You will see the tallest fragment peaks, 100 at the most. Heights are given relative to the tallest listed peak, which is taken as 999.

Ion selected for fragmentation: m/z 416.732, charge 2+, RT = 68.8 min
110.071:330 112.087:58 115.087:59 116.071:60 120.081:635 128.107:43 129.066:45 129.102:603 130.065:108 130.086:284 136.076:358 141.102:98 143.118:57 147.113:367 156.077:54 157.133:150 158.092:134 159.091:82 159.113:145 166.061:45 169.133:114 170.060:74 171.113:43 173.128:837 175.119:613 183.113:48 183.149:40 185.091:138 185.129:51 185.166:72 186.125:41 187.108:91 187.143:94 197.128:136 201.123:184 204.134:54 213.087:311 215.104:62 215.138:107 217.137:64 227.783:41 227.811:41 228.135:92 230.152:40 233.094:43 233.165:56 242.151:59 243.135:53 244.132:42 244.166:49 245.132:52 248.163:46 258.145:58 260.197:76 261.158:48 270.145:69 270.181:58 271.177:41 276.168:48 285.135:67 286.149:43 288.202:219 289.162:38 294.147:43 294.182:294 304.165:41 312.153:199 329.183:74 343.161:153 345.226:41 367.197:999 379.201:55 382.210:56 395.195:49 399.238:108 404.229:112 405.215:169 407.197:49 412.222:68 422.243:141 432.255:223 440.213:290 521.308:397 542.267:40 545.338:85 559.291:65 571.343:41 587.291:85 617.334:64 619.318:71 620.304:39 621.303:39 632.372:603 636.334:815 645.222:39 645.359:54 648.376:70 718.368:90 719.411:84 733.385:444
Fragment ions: 147.113: y1 +K; 294.182: y2 +F; 422.243: y3 +Q; 521.308: y4 +V; 261.158: y4++; 636.334: y5 +D; 733.385: y6 +P; 367.197: y6++; 197.128: b2 +VP; 312.153: b3 +D; 129.102: y1-H2O; 130.086: y1-NH3; 276.168: y2-H2O; 404.229: y3-H2O; 405.215: y3-NH3; 294.147: b3-H2O; 169.133: a2; 343.161: internal DVQ; 440.213: internal PDVQ; 120.081: F immonium
ID: VPDVQFK
Match probability: 99%
Next best: nothing close
Modified residues: none
Calculated mass: 831.4491 Da
Matched intensity: 43%
Bond coverage: 6 of 6
Source protein: AHNAK nucleoprotein (Ahnak, E9Q616)
Protein positions: 4287-4293
Organism: Mus musculus
Residues whose order the peaks leave open: none

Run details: This sample is of Mus musculus origin. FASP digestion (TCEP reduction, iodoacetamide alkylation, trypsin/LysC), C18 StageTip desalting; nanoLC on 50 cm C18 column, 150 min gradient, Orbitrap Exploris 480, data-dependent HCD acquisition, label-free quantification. Digestion protease: trypsin. The instrument in this experiment was Orbitrap Exploris 480; ions were fragmented by HCD.